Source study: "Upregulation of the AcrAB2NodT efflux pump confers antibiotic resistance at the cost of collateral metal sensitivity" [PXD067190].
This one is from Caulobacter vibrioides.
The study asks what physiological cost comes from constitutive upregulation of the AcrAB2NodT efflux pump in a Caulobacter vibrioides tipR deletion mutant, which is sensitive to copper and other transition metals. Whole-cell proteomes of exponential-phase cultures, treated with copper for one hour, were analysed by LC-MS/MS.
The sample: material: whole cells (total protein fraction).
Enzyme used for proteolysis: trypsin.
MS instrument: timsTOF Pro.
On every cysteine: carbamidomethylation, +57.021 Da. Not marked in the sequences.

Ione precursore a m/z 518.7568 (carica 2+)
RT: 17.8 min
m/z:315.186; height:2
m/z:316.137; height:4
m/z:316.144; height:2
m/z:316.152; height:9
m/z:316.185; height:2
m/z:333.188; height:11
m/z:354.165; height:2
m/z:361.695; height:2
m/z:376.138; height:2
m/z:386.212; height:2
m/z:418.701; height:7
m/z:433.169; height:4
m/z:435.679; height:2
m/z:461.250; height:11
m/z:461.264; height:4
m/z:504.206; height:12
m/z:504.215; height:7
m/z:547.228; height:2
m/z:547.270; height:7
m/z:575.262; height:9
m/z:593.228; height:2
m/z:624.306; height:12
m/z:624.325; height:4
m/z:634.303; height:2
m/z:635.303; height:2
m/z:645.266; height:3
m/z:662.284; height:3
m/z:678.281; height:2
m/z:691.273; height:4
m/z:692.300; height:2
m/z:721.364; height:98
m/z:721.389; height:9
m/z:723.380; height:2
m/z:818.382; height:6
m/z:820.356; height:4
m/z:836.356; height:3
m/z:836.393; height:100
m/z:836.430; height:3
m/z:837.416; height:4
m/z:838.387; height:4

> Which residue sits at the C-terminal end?
K = lysine.

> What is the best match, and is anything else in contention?
SIDPYGAWK
Chance of being right: 99%

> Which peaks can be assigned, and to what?
y7+ at 836.393, y6+ at 721.364, y5+ at 624.306, y2+ at 333.188, y4+ at 461.250, b3+ at 316.152, int(PYGAW) at 575.262, y7++ at 418.701, y7-H2O+ at 818.382, int(DPYG) at 433.169

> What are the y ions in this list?
y2, y4, y5, y6 and y7.

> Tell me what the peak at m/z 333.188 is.
The identity of the m/z 333.188 peak is y2+: the last 2 residues (WK), charge 1+.

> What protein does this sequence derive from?
Alanine dehydrogenase (ald, A0A290MZD8), residues 362 to 370.

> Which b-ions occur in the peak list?
b3.